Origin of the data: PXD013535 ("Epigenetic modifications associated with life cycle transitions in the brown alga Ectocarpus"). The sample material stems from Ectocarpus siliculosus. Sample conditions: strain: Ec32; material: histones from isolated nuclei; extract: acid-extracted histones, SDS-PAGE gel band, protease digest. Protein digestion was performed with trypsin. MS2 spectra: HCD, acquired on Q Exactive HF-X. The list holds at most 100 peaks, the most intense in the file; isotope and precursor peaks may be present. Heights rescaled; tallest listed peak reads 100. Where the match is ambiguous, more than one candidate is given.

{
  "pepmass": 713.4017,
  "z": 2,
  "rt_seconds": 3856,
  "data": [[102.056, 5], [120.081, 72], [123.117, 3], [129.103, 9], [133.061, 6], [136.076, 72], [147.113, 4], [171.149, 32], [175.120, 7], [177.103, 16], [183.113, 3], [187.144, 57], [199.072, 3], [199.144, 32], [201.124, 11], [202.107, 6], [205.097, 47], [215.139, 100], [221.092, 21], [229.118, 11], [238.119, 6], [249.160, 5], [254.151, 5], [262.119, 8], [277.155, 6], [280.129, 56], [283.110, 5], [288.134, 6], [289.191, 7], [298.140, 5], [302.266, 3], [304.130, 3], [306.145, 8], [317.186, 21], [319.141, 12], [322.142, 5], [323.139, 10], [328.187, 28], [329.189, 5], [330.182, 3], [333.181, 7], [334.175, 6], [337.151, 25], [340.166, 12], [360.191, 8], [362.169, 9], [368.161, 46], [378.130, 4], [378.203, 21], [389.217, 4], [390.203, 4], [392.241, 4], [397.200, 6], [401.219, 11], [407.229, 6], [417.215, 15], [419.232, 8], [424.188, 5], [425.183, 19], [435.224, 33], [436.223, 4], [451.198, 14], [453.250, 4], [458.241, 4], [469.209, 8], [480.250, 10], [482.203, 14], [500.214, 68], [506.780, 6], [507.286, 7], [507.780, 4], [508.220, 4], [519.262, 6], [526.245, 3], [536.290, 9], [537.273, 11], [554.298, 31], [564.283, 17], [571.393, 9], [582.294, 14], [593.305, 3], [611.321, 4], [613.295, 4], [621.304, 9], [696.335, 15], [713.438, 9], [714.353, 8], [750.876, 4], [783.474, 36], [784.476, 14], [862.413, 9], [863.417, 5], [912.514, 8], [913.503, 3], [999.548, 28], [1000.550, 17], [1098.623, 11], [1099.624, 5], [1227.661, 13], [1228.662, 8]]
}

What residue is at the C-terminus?
R, that is, arginine.

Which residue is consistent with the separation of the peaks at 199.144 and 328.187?
The spacing comes out at 129.043. That corresponds to glutamate (E), residue mass 129.043.

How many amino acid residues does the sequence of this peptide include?
The peptide is 13 residues long.

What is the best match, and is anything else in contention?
{"VVEVSEPDIAIVR": "near certain, 99%"}

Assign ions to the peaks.
y1 (175.120), y5 (571.393), y7 (783.474), y7(2+) (392.241), y8 (912.514), y9 (999.548), y10 (1098.623), y11 (1227.661), b2 (199.144), b3 (328.187), a2 (171.149), immonium E (102.056), b3 iso1 (329.189), y7 iso1 (784.476), y9 iso1 (1000.550), y10 iso1 (1099.624), y11 iso1 (1228.662)

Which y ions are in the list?
y1, y5, y7, y8, y9, y10 and y11.

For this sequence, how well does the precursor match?
m/z calculated: 713.4010. Resulting error: +0.9 ppm.

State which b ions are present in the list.
b2 and b3.